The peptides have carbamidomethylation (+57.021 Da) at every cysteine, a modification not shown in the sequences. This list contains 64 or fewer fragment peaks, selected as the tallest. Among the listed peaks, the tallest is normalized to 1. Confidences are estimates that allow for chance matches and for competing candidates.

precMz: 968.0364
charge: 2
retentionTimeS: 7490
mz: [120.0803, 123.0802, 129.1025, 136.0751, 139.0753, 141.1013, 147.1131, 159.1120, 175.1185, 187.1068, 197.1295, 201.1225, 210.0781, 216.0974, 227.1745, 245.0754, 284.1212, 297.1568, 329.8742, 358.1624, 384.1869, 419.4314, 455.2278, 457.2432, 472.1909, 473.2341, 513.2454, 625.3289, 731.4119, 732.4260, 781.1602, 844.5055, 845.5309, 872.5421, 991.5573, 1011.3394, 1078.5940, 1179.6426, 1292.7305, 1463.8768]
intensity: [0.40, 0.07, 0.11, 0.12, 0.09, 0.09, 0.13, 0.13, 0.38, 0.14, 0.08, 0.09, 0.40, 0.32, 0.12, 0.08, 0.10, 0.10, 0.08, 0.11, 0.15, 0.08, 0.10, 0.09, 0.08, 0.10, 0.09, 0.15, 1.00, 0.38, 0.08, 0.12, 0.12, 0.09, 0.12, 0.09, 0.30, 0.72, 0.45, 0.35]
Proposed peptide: SVSQAGLLTSFIPAQFLR
Est. probability: 0.99
Not ruled out: -
Monoisotopic mass: 1934.0625 Da
Precursor error: -2.2 ppm
Explained intensity: 61%
Cleavages seen: 9 of 17
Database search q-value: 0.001
Protein: Amino acid transporter heavy chain SLC3A2 (Slc3a2, Q794F9)
Species: Rattus norvegicus
Residues whose order the peaks leave open: S1-V2, S3-A5, G6-L7, P13-L17
Peak labels: immonium F (120.0803) | a2 (159.1120) | y1 (175.1185) | b2 (187.1068) | int. SQ (216.0974) | int. LL (227.1745) | int. PAQ (297.1568) | b4-H2O (384.1869) | b5-H2O (455.2278) | b5 (473.2341) | b7-H2O (625.3289) | y6 (731.4119) | y7 (844.5055) | y8 (991.5573) | y9 (1078.5940) | y10 (1179.6426) | y11 (1292.7305)

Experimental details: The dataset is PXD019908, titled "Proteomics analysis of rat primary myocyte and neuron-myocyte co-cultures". Sample origin: Rattus norvegicus. Experimental condition: material: neonatal cardiomyocyte and sympathetic neuron co-culture cells; treatment: co-culture with sympathetic stellate neurons. The proteins were cleaved with trypsin. Instrument for these spectra: Q Exactive.